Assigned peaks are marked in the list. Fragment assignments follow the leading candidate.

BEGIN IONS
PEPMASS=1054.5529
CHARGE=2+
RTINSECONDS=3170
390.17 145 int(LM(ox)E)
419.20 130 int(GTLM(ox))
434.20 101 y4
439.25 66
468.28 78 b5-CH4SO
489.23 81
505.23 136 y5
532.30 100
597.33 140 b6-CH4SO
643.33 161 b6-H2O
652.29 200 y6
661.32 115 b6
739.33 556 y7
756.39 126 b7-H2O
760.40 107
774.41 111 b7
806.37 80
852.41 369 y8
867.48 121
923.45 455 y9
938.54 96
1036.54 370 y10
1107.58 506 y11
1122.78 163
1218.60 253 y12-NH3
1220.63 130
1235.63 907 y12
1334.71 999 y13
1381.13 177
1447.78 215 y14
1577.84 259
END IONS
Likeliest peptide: IGTLM(ox)ELVQALALSFADDGK
Certainty: confident
Monoisotopic mass: 2107.0871 Da; Mass error: +2.0 ppm; Bonds covered: 11 of 19; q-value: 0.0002; Protein match: Adenylate kinase 5, chloroplastic (At5g35170, Q8VYL1); Location: 360-379; Organism: Arabidopsis thaliana; Order taken from the database: I1-E6, D17-K20

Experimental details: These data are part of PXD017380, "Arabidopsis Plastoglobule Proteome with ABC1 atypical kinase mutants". Organism(s): Arabidopsis thaliana. Sample details: strain: Col-0; time: 2.5 weeks growth; medium: soil, 16 hour photoperiod. Protease used: trypsin. Instrument for these spectra: Q Exactive.